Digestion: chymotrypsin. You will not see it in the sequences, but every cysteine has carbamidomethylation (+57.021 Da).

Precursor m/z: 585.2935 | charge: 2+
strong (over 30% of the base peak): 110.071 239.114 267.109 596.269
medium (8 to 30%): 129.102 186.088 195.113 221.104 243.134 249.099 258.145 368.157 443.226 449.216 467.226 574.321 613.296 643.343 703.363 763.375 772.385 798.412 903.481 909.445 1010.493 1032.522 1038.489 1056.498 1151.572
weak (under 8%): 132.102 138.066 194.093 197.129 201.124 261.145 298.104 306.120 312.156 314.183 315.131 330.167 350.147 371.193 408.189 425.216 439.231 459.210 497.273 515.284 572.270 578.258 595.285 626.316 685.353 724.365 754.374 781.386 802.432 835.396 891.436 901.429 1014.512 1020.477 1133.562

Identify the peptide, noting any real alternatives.
HETVEKGQEL
How sure: confident, 99%

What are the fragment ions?
y1 132.102; y2 261.145; y5 574.321; y6 703.363; y7 802.432; y8 903.481; y9 1032.522; b2 267.109; b3 368.157; b4 467.226; b5 596.269; b6 724.365; b7 781.386; b8 909.445; b9 1038.489; y2-H2O 243.134; y3-H2O 371.193; y6-H2O 685.353; y9-H2O 1014.512; b2-H2O 249.099; b3-H2O 350.147; b4-H2O 449.216; b5-H2O 578.258; b7-H2O 763.375; b8-H2O 891.436; b9-H2O 1020.477; a2 239.114; a4 439.231; a9 1010.493; internal GQ 186.088; internal TV 201.124; internal EK 258.145; internal ETV-H2O 312.156; internal KGQ 314.183; internal GQE 315.131; internal ETV 330.167; internal EKGQ 443.226; internal ETVE 459.210; imm. H 110.071

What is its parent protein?
Pescadillo homolog (lpd-7, Q95Y89), residues 478 to 487.

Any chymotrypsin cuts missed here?
Missed cleavages: none.

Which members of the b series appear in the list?
b2, b3, b4, b5, b6, b7, b8 and b9.

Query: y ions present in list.
y1, y2, y5, y6, y7, y8 and y9.